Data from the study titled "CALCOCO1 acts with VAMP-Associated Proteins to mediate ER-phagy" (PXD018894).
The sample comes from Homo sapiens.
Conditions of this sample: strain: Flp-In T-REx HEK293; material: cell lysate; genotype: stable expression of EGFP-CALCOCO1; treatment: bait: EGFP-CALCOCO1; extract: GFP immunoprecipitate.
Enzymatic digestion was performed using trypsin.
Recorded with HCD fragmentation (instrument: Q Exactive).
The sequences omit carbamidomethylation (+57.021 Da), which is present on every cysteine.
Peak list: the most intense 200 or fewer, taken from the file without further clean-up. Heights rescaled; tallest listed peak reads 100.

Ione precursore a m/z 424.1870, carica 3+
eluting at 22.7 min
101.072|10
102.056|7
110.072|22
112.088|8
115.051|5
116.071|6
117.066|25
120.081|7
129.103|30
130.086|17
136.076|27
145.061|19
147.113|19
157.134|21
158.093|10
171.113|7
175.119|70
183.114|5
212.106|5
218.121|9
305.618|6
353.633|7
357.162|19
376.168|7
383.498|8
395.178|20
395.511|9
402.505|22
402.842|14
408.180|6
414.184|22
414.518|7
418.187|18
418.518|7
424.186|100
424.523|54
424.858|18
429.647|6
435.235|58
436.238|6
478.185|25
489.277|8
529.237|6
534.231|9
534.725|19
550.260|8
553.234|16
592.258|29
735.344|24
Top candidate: no confident match
Precursor neutral mass: 1269.539 Da